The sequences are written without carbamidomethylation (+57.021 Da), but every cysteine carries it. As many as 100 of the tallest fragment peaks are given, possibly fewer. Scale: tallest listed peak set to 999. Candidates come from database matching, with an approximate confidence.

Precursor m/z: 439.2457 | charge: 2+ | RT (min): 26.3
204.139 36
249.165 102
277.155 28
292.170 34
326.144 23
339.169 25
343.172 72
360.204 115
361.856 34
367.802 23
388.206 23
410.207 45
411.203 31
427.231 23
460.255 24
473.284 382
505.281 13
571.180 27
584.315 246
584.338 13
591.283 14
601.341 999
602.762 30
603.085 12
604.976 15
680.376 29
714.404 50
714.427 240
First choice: LYQQVAR [about even, 60%]
Neutral mass: 876.477 Da
Fragment assignments:
m/z 277.155: b2
m/z 427.231: int QQVA
m/z 473.284: y4
m/z 584.315: y5-NH3
m/z 601.341: y5

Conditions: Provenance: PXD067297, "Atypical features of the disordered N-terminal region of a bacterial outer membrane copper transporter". The sample was sourced from Caulobacter vibrioides NA1000. Proteins were digested with trypsin. Note that the instrument was timsTOF Pro.